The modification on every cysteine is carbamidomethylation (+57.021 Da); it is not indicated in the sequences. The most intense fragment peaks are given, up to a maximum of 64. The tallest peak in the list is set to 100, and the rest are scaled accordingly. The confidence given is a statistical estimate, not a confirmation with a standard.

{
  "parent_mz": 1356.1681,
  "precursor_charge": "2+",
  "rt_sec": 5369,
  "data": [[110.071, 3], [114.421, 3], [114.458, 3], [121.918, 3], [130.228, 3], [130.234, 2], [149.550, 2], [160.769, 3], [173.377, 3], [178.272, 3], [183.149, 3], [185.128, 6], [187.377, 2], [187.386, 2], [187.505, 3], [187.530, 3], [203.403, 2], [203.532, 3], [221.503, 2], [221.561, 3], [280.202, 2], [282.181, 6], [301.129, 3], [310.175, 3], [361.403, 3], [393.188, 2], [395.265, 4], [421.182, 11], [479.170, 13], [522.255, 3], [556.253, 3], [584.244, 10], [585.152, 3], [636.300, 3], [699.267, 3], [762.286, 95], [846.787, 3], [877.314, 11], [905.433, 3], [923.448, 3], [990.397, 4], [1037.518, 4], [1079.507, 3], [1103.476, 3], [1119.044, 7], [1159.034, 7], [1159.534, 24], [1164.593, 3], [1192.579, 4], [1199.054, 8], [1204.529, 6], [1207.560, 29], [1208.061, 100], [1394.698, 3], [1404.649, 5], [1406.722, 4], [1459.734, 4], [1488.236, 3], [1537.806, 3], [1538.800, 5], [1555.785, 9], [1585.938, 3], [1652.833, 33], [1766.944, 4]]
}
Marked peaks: {"y6": 762.286, "y22^2": 1207.560, "y3": 479.170, "int. PGEH": 421.182, "y7": 877.314, "int. PGEHY": 584.244, "y22-NH3^2": 1199.054, "y21^2": 1159.034, "y10": 1204.529, "b2": 185.128, "int. ALP": 282.181, "y12": 1404.649, "b4": 395.265, "y8": 990.397, "int. PPPTEN": 636.300, "imm. H": 110.071, "int. PPPTE": 522.255, "y9": 1103.476, "b3-H2O": 280.202}
Peptide candidates: {"LALPPPTENSSLSSITLLDPGEHYC": "fairly confident"}
Modified residues: only the fixed ones
Calculated monoisotopic mass: 2710.3160 Da
Cleavages seen: 10 of 24
Protein match: Oncostatin-M-specific receptor subunit beta (OSMR, Q99650)
Measured neutral mass: 2710.322 Da

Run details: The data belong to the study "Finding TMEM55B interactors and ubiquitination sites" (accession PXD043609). The sample was obtained from Homo sapiens. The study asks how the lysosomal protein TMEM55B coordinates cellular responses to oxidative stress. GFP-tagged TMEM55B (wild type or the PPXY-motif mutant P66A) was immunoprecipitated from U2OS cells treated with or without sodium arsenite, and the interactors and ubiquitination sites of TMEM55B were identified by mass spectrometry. Experimental condition: strain: U2OS; material: cells; genotype: overexpression of TMEM55B-GFP; extract: GFP immunoprecipitation, gel bands. For digestion, trypsin was used. Instrument: Orbitrap Fusion Lumos, HCD.